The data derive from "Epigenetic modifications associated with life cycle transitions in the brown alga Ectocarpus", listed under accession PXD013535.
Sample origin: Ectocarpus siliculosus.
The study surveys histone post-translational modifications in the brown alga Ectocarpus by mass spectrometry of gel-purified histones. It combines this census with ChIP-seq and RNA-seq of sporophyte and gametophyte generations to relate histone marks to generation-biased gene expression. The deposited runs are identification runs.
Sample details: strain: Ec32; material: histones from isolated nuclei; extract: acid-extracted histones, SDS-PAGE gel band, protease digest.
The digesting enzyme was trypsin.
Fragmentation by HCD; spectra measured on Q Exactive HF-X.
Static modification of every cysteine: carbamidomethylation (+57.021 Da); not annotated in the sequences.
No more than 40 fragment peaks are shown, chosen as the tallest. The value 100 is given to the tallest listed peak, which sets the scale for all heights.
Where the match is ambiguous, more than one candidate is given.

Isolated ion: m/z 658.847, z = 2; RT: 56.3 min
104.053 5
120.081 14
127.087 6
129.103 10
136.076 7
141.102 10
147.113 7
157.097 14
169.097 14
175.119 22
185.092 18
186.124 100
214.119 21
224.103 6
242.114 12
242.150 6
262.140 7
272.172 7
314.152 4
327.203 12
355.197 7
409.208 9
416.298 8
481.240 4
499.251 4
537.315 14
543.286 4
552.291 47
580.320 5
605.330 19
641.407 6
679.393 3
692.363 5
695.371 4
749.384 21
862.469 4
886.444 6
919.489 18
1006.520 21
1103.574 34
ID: NVPSGLGSPVFDK
Assignment confidence: 99%
Elemental formula: C59H93N15O19
Calculated monoisotopic mass: 1315.6772 Da
Explained intensity: 74%
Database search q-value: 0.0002
Observed mass: 1315.679 Da
Peak assignments:
- 120.081: immonium F
- 129.103: y1-18
- 147.113: y1
- 157.097: int(PS-28)
- 185.092: int(PS)
- 186.124: a2
- 214.119: b2
- 224.103: int(PSG-18)
- 242.114: int(PSG)
- 262.140: y2
- 355.197: int(PSGL)
- 409.208: y3
- 499.251: int(PSGLGS)
- 543.286: y11-18^2+
- 552.291: y11^2+
- 605.330: y5
- 692.363: y6
- 749.384: y7
- 862.469: y8
- 919.489: y9
- 1006.520: y10
- 1103.574: y11